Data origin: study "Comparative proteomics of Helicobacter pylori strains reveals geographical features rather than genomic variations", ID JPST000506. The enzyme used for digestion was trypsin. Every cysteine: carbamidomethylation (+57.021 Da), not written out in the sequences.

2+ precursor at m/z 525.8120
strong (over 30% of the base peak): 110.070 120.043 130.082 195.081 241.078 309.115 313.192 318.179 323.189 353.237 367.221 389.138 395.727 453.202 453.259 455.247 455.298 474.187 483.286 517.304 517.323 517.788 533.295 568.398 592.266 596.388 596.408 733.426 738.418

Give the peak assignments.
ion	m/z
y(3) +GNK	318.179
y(4) +H	455.247
y(7) +GIL	738.418
b(3) +GRV	313.192
b(5) +GI	483.286
b(6) +L	596.388
b(7) +H	733.426
b(7)^2	367.221
b(8)^2 +G	395.727
y(1)-NH3	130.082
a(5)	455.298
prec-NH3^2	517.304
internal HG	195.081
immonium H	110.070

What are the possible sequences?
GRVGILHGNK
Certainty: 0.98
Alternative assignments: none in contention

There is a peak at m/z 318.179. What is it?
At m/z 318.179: y(3), corresponding to the last 3 residues (GNK), charge 1+.

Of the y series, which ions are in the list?
y3, y4 and y7.

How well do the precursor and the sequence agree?
The expected m/z is 525.8120, making the error 0.0 ppm.

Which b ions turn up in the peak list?
b3, b5, b6, b7 and b8.